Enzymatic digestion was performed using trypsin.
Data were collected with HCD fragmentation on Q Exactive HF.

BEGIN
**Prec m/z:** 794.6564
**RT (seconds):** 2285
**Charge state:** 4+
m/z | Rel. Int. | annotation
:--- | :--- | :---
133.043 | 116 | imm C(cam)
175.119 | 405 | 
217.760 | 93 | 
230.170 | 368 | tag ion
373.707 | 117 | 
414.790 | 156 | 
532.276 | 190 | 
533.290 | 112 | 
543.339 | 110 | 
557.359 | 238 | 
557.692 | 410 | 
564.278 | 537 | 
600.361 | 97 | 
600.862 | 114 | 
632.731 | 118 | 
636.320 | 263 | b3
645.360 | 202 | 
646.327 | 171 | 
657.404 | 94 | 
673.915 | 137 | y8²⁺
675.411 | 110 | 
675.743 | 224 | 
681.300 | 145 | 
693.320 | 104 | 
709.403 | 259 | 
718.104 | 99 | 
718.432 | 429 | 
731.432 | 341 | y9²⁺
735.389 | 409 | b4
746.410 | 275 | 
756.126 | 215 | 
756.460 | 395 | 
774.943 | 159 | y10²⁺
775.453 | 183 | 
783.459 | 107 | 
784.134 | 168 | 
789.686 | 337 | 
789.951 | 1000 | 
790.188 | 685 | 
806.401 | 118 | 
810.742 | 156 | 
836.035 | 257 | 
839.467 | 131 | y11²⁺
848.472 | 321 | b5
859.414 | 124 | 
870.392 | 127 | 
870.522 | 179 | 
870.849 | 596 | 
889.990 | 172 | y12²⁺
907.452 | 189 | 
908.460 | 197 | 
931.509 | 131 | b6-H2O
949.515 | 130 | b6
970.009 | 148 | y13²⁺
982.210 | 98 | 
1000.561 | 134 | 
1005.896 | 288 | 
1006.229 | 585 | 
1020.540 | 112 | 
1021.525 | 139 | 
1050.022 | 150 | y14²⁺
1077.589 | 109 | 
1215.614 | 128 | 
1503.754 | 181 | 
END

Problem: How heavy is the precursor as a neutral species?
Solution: Neutral mass: 3174.596 Da; formula: (m/z − 1.00728) × 4.

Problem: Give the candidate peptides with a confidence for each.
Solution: [TMT6plex]-YNEVLTQC[Carbamidomethyl]C[Carbamidomethyl]TESDK[TMT6plex]AAC[Carbamidomethyl]LTPK[TMT6plex] (0.99)
Probably co-isolated: [TMT6plex]-K[TMT6plex]LQQENLK[TMT6plex]PQEQLTLEPYER (4+, m/z 793.71): y1 = 175.119 | y4 = 564.278 | y5 = 693.320 | y6 = 806.401 | y7 = 907.452 | y8 = 1020.540